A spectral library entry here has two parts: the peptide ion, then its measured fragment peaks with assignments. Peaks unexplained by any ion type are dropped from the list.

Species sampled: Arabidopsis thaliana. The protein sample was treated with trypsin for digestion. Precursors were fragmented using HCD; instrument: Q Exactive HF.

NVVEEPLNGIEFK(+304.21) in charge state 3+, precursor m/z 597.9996
102.06: 16 "imm E", 120.08: 52 "imm F", 143.12: 9 "int. GI-28",
171.11: 6 "int. GI", 172.07: 9 "int. NG", 183.15: 14 "int. PL-28",
186.12: 79 "a2", 201.12: 7 "int. VE-28", 211.14: 10 "int. PL",
214.12: 44 "b2", 227.10: 3 "int. EP", 229.12: 12 "int. VE",
259.09: 5 "int. EE", 285.16: 6 "int. LNG", 299.70: 7 "y2^2",
305.21: 21 "intact tag", 313.19: 15 "b3", 325.19: 15 "int. PLN",
338.14: 5 "int. EEP-18", 356.15: 4 "int. EEP", 358.16: 8 "int. VEE",
382.21: 22 "int. PLNG", 442.23: 4 "b4", 451.32: 100 "y1",
571.27: 9 "b5", 709.42: 12 "y3-18", 727.43: 45 "y3"
Est. probability: 99%

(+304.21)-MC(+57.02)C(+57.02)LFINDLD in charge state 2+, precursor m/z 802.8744
120.08: 100 "imm F", 202.08: 9 "int. ND-28", 228.13: 9 "int. IN",
229.12: 9 "y2-18", 230.08: 33 "int. ND", 233.16: 25 "int. LF-28",
247.13: 11 "y2", 261.16: 9 "int. LF", 305.21: 9 "intact tag",
343.16: 37 "int. IND", 408.26: 7 "a1", 436.25: 34 "b1",
490.23: 5 "int. FIND", 568.29: 5 "a2", 596.28: 29 "b2",
728.32: 23 "a3", 756.31: 92 "b3", 841.40: 33 "a4",
869.40: 98 "b4", 988.47: 21 "a5", 1016.47: 54 "b5",
1129.55: 4 "b6"
Est. probability: 99%

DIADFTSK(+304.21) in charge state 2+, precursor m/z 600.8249
120.08: 42 "imm F", 159.08: 3 "int. AD-28", 187.07: 6 "int. AD",
201.12: 100 "a2", 211.11: 5 "b2-18", 221.13: 5 "int. FT-28",
229.12: 41 "b2", 235.11: 8 "int. DF-28", 249.12: 4 "int. FT",
263.10: 5 "int. DF", 300.15: 8 "b3", 305.21: 21 "intact tag",
334.14: 3 "int. ADF", 415.18: 6 "b4", 451.32: 53 "y1",
538.35: 38 "y2", 639.40: 28 "y3", 786.47: 8 "y4"
Est. probability: 99%

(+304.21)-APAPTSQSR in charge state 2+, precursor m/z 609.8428
112.09: 12 "imm R-17", 158.09: 16 "y1-17", 175.12: 53 "y1",
245.12: 23 "y2-17", 262.15: 10 "y2", 305.21: 20 "intact tag",
348.26: 32 "a1", 367.20: 5 "int. PAPT", 376.25: 78 "b1",
414.20: 7 "int. PTSQ", 460.22: 4 "y4-17", 477.24: 6 "y4",
516.35: 6 "a3", 544.34: 38 "b3", 600.84: 7 "precursor-18^2",
658.32: 21 "y6-17", 675.34: 18 "y6", 742.44: 6 "b5",
746.38: 4 "y7", 825.42: 4 "y8-18", 826.41: 15 "y8-17",
843.43: 100 "y8"
Est. probability: 99%

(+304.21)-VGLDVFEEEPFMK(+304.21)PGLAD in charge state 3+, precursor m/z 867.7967
102.06: 18 "imm E", 120.08: 81 "imm F", 155.08: 46 "int. PG",
185.13: 8 "int. LA", 205.08: 9 "y2", 217.13: 20 "int. PF-28",
227.10: 6 "int. EP", 229.12: 7 "int. LD", 231.10: 6 "int. EE-28",
241.08: 17 "int. EE-18", 245.13: 19 "int. PF", 249.12: 7 "int. FE-28",
259.09: 17 "int. EE", 268.17: 39 "int. PGL", 277.12: 22 "int. FE",
305.21: 60 "intact tag", 339.20: 22 "int. PGLA", 376.29: 10 "a1",
404.28: 33 "b1", 406.16: 8 "int. FEE", 461.30: 25 "b2",
472.24: 64 "y5", 530.36: 6 "int. K(+304.21)P", 564.35: 13 "int. MK(+304.21)",
574.39: 13 "b3", 689.41: 100 "b4", 711.42: 7 "int. FMK(+304.21)",
760.49: 7 "a5", 788.48: 87 "b5", 808.47: 37 "int. PFMK(+304.21)",
904.54: 10 "y6", 935.55: 29 "b6", 1064.59: 18 "b7",
1193.64: 13 "b8", 1279.70: 8 "y9", 1322.68: 15 "b9"
Est. probability: 99%